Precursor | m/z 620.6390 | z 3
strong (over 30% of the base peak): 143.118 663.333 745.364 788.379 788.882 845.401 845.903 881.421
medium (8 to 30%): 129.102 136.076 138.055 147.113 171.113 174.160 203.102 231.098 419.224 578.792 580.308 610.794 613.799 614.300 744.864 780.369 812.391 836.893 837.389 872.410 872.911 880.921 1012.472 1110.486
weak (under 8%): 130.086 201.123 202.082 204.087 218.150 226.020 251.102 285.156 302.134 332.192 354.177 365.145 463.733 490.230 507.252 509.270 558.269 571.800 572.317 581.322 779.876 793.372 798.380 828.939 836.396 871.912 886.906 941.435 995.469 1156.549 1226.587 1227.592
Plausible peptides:
* VANSYVASRYGSWSNAK: 0.99
Mods: none
Elemental formula: C82H122N24O26
Calculated mass: 1858.8962 Da
Error: -0.6 ppm
Intensity explained: 78%
Bond coverage: 10 of 16
Precursor neutral mass: 1858.895 Da
Peaks accounted for: 147.113 [y1], 218.150 [y2], 332.192 [y3], 419.224 [y4], 1226.587 [y11], 613.799 [y11^2], 663.333 [y12^2], 744.864 [y13^2], 788.379 [y14^2], 845.401 [y15^2], 880.921 [y16^2], 171.113 [b2], 285.156 [b3], 129.102 [y1-18], 130.086 [y1-17], 201.123 [y2-17], 836.396 [y15-18^2], 836.893 [y15-17^2], 871.912 [y16-18^2], 872.410 [y16-17^2], 354.177 [b4-18], 143.118 [a2], 202.082 [NS internal], 251.102 [SY internal], 365.145 [NSY internal], 136.076 [Imm-Y], 614.300 [y11^2+i], 745.364 [y13^2+i], 788.882 [y14^2+i], 837.389 [y15-17^2+i], 845.903 [y15^2+i], 872.911 [y16-17^2+i], 881.421 [y16^2+i], 1227.592 [y11+i]

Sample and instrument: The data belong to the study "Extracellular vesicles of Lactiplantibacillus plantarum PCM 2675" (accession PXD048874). Experimental condition: organism: Lactiplantibacillus plantarum; strain: PCM 2675; material: extracellular vesicles; medium: MRS agar. The digestion used trypsin. Recorded on Q Exactive HF.